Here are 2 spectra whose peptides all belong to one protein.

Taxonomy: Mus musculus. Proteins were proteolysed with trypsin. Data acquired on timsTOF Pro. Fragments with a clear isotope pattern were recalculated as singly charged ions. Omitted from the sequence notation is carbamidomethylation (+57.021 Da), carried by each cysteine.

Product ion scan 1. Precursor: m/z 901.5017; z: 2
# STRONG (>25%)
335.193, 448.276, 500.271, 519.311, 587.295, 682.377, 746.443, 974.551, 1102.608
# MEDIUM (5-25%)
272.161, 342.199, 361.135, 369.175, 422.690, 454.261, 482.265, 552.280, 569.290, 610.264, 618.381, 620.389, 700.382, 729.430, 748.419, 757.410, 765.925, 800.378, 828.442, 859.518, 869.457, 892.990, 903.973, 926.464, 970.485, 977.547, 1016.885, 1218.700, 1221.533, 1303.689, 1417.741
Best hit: SALLDSIQN(+0.98)LQVALTSK (prob. 0.99)
Fragment assignments:
272.161  b3
335.193  y3
342.199  int(LLD)
448.276  y4
482.265  b5-H2O
500.271  b5
519.311  y5
569.290  b6-H2O
587.295  b6
618.381  y6
682.377  b7-H2O
700.382  b7
746.443  y7
757.410  y14-NH3²⁺
765.925  y14²⁺
828.442  b8
859.518  y8
892.990  parent-NH3²⁺
926.464  b9-NH3
974.551  y9
1102.608  y10
1417.741  y13

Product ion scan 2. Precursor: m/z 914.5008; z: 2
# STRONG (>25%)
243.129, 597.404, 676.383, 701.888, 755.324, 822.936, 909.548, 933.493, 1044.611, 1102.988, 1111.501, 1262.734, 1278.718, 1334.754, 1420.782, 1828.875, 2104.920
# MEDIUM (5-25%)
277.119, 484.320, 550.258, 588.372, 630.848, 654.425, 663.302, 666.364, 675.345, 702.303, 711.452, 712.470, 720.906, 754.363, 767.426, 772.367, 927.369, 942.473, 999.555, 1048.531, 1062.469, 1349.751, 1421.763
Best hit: RLTLLGGPTPNTGAALEF (prob. 0.99)
Fragment assignments:
277.119  y2-H2O
484.320  b4
597.404  b5
630.848  b13-H2O²⁺
654.425  b6
666.364  b14-H2O²⁺
701.888  b15-H2O²⁺
711.452  b7
767.426  b16²⁺
909.548  b9
1278.718  b13
1349.751  b14
1420.782  b15

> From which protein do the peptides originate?
Collagen alpha-3(VI) chain (Col6a3, E9PWQ3).